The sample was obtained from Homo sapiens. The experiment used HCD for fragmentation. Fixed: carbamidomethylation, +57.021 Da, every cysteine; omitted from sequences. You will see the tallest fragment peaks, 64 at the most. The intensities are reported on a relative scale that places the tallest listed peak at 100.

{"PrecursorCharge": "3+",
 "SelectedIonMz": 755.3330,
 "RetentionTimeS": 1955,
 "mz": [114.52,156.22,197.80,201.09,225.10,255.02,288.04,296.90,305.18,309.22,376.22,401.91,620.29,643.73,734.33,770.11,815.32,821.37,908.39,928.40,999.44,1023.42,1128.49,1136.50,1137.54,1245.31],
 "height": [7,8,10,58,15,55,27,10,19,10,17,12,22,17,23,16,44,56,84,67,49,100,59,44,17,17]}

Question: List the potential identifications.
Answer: SHTESESGLAELDSSNEDAGTK
How sure: 99%
Also possible: -

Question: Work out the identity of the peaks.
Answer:
1023.42 → y_10
908.39 → y_9
928.40 → b_9
1128.49 → b_11
201.09 → internal-AE
821.37 → y_8
999.44 → b_10
1136.50 → y_11
815.32 → b_8
734.33 → y_7
620.29 → y_6
305.18 → y_3
376.22 → y_4
225.10 → b_2

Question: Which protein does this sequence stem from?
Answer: Protein phosphatase 1B (PPM1B, O75688), residues 452 to 473.

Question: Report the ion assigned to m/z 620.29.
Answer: The ion y_6 gives the peak at m/z 620.29; it corresponds to the last 6 residues (EDAGTK), charge 1+.

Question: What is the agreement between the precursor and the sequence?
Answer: theoretical_mz=755.3314; error=+2.1 ppm.